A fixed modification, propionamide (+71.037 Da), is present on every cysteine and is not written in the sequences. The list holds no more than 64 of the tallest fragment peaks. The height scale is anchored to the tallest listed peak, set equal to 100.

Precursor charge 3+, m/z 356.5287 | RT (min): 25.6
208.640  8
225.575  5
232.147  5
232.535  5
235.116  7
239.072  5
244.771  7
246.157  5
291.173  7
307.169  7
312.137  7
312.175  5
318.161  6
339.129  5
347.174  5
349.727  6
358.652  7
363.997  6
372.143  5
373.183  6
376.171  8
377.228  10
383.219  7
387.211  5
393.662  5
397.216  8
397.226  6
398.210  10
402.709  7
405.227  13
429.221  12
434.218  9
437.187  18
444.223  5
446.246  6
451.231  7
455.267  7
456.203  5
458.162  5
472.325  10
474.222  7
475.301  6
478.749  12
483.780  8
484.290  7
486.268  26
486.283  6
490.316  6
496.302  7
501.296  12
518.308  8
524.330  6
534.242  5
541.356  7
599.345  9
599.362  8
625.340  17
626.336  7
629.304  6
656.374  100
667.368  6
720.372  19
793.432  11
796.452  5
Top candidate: IPHGLIM[+15.9949]DR
Reliability: likely, 80%
Next best: n/a
Peak assignments: y3 437.187 | y6 720.372 | y7^2 429.221 | b4 405.227 | b5 518.308 | y3-CH4SO 373.183 | y4-CH4SO 486.268 | y6-CH4SO 656.374 | y7-CH4SO 793.432 | b4-H2O 387.211 | a5 490.316

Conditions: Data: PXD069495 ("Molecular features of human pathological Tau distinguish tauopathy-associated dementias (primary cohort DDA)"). The sample was taken from Homo sapiens. Sample conditions: material: cerebral cortex; clinical group: chronic traumatic encephalopathy; extract: sarkosyl-insoluble fraction. Enzymatic digestion was performed using trypsin. Tandem mass spectra were obtained on timsTOF Pro.